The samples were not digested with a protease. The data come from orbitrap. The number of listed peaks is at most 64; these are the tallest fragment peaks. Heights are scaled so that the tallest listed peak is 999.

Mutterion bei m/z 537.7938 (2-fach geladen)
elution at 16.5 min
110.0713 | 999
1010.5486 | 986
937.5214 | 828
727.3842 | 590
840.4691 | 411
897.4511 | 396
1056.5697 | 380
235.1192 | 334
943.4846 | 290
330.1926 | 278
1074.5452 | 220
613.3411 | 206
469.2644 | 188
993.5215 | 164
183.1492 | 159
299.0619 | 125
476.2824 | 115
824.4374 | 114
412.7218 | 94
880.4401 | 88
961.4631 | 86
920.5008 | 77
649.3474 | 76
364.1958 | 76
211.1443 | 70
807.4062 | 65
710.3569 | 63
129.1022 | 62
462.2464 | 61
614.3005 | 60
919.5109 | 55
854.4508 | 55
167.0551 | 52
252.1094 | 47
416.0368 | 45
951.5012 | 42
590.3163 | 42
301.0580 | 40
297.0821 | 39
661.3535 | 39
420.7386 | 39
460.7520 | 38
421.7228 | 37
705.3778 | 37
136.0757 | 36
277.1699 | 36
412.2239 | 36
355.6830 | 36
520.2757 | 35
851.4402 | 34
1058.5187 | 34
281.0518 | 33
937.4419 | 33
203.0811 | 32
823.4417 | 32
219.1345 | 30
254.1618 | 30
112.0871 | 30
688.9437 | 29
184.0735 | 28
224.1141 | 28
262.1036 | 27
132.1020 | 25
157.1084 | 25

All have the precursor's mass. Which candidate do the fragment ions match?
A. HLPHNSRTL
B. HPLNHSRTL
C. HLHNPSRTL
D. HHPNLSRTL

Best fit: B
Matched fragment ions of the b and y series: 11 for A, 13 for B, 8 for C and 6 for D.

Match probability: 99%
Annotation:
132.1020 y1
476.2824 y4
613.3411 y5
727.3842 y6
364.1958 y6^2
840.4691 y7
420.7386 y7^2
937.5214 y8
469.2644 y8^2
235.1192 b2
462.2464 b4
421.7228 b7^2
943.4846 b8
710.3569 y6-NH3
355.6830 y6-NH3^2
823.4417 y7-NH3
412.2239 y7-NH3^2
919.5109 y8-H2O
920.5008 y8-NH3
460.7520 y8-NH3^2
330.1926 b3-H2O
412.7218 b7-H2O^2
183.1492 internal PL-CO
211.1443 internal PL
224.1141 internal NH-CO
252.1094 internal NH
705.3778 internal PLNHSR
110.0713 imm. H
112.0871 imm. R-NH3